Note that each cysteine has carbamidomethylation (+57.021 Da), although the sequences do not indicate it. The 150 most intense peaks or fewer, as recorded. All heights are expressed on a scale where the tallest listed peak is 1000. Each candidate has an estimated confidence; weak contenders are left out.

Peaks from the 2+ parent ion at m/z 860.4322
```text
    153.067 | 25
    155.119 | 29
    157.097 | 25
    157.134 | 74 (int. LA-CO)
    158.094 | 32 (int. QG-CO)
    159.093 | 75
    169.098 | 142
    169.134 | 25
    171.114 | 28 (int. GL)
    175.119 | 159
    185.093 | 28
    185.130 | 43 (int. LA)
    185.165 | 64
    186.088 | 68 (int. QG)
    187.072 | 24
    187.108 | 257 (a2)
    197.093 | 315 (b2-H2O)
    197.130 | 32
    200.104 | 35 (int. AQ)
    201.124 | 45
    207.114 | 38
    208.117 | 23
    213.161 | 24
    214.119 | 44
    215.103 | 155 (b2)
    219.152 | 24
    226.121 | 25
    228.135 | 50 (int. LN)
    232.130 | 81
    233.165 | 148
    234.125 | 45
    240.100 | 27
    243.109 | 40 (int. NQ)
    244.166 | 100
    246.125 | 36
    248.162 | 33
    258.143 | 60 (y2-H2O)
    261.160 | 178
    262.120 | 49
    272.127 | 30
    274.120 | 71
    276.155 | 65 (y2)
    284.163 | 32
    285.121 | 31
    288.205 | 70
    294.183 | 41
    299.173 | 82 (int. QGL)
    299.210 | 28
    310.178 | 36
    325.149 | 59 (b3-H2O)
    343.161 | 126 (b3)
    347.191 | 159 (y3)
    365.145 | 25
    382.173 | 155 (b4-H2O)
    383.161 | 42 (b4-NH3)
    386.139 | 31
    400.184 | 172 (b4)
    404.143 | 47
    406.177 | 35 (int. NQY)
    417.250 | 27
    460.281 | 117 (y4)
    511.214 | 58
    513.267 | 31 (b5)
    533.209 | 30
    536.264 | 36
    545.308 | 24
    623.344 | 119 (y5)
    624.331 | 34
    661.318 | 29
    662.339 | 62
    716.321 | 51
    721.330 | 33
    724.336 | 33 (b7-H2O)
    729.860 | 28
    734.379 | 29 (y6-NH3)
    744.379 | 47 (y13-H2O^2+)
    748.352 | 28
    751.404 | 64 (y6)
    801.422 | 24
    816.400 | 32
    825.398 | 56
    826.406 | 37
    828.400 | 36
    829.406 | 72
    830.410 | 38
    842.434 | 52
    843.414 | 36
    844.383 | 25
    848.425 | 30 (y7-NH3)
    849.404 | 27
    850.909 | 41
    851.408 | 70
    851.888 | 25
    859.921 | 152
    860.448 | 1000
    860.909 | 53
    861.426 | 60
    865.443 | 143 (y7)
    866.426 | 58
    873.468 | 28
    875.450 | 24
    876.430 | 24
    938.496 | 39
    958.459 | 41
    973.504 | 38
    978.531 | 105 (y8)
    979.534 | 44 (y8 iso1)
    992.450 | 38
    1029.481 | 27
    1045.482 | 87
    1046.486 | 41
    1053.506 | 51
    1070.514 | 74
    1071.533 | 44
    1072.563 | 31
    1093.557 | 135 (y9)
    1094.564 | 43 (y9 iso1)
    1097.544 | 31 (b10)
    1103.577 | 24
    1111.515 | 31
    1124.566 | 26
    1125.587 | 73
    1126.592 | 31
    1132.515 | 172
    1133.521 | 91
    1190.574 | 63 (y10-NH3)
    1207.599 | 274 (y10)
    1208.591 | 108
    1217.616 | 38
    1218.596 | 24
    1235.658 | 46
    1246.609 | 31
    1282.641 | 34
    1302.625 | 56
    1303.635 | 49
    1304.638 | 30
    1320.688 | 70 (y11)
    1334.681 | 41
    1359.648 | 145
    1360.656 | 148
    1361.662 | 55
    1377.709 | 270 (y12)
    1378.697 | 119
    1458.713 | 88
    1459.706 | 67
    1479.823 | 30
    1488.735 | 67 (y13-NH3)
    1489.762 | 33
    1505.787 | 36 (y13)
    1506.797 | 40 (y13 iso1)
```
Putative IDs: {"(ac)-TAQGLNDLNQYLAEK": "low"}
Observed mass: 1718.850 Da

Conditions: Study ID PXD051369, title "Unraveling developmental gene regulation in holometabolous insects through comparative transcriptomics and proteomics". Sample organism: Bombyx mori. Sample details: material: whole animal; time: pupa, day 3 post-pupation; stage: pupa. Protein cleavage by trypsin. Mass spectrometer: Orbitrap Exploris 480. Fragmentation method: HCD.